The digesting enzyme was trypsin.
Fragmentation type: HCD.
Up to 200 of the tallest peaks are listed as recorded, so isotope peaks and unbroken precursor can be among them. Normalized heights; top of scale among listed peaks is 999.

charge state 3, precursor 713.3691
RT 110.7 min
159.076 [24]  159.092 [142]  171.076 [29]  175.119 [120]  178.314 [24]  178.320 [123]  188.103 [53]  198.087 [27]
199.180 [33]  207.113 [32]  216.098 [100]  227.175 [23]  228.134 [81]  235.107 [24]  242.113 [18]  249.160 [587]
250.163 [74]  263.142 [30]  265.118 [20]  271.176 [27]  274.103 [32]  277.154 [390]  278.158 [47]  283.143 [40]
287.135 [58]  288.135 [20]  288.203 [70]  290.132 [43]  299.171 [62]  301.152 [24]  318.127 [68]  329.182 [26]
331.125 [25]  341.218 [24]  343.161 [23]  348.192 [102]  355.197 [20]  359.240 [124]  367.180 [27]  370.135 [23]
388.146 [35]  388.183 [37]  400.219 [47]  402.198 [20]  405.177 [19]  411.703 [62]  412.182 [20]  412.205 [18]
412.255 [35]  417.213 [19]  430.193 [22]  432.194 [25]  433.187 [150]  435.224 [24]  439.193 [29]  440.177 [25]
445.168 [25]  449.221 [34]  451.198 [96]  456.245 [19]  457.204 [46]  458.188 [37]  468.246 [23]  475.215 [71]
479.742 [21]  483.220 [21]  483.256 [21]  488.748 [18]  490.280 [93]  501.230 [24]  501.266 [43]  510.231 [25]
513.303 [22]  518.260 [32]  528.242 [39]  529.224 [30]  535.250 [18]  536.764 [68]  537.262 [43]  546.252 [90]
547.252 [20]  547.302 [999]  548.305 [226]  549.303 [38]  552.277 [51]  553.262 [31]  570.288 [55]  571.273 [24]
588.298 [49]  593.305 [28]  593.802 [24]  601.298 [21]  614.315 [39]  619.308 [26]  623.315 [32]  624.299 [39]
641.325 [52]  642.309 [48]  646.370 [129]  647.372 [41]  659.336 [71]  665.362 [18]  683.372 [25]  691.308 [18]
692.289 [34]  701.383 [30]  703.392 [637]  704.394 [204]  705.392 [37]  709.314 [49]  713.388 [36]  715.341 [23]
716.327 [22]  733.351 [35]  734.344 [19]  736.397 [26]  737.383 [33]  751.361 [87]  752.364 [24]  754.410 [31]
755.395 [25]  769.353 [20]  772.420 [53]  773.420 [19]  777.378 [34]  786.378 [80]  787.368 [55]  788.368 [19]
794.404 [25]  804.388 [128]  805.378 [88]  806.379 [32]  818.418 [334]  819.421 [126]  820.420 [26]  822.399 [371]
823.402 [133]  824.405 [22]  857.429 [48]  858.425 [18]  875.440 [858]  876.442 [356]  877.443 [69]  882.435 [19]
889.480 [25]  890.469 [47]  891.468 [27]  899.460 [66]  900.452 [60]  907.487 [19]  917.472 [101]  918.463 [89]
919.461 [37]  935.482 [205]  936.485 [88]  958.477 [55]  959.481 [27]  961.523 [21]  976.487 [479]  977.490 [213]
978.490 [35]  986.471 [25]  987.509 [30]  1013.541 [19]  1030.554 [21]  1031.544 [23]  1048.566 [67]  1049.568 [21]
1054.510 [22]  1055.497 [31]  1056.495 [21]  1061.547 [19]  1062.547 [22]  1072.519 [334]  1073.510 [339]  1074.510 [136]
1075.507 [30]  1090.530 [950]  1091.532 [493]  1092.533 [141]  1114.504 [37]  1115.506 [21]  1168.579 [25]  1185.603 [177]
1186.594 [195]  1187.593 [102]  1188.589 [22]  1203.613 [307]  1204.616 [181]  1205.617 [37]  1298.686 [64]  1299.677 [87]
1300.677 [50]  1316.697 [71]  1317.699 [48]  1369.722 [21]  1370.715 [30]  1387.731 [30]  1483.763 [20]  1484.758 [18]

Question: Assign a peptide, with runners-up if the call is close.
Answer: IYASTTNALINTGDGVGMALR, probability 0.99

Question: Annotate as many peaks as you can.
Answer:
ion	m/z
int. AS	159.08
y1	175.12
int. TN-CO	188.10
int. TN-H2O	198.09
int. LI-CO	199.18
int. YA-CO	207.11
int. TN	216.10
int. LI	227.18
int. IN	228.13
int. YA	235.11
a2	249.16
a2 iso1	250.16
y2-NH3	271.18
int. TGD	274.10
b2	277.15
b2 iso1	278.16
int. TNA	287.14
y2	288.20
int. STT	290.13
int. NAL	299.17
int. INT	329.18
int. TGDG	331.13
int. LIN	341.22
b3	348.19
y3	359.24
int. NTGD	388.15
int. TTNA	388.18
int. TNAL	400.22
int. NALI	412.26
b4-H2O	417.21
b4	435.22
y10-H2O 2+	479.74
y10 2+	488.75
y4	490.28
b5-H2O	518.26
y11-H2O 2+	536.76
y11-H2O 2+ iso1	537.26
y5	547.30
y5 iso1	548.31
y5 iso2	549.30
y12-H2O 2+	593.31
y12-H2O 2+ iso1	593.80
b6-H2O	619.31
y6	646.37
y6 iso1	647.37
y7	703.39
y7 iso1	704.39
y7 iso2	705.39
b7-H2O	733.35
b7	751.36
b7 iso1	752.36
a8	794.40
b8-H2O	804.39
b8-NH3	805.38
b8-NH3 iso1	806.38
y8	818.42
y8 iso1	819.42
y8 iso2	820.42
b8	822.40
b8 iso1	823.40
b8 iso2	824.41
y9-H2O	857.43
y9-H2O iso1	858.43
y9	875.44
y9 iso1	876.44
y9 iso2	877.44
a9	907.49
b9-H2O	917.47
b9-NH3	918.46
b9-NH3 iso1	919.46
b9	935.48
b9 iso1	936.49
y10-H2O	958.48
y10-H2O iso1	959.48
y10	976.49
y10 iso1	977.49
y10 iso2	978.49
b10-H2O	1030.55
b10-NH3	1031.54
b10	1048.57
b10 iso1	1049.57
y11-H2O	1072.52
y11-NH3	1073.51
y11-NH3 iso1	1074.51
y11-NH3 iso2	1075.51
y11	1090.53
y11 iso1	1091.53
y11 iso2	1092.53
y12-H2O	1185.60
y12-NH3	1186.59
y12-NH3 iso1	1187.59
y12-NH3 iso2	1188.59
y12	1203.61
y12 iso1	1204.62
y12 iso2	1205.62
y13-H2O	1298.69
y13-NH3	1299.68
y13-NH3 iso1	1300.68
y13	1316.70
y13 iso1	1317.70
y14-H2O	1369.72
y14-NH3	1370.72
y14	1387.73
y15-H2O	1483.76
y15-H2O iso1	1484.76

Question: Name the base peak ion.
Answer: m/z 547.302 represents y5, namely the last 5 residues (GMALR), charge 1+.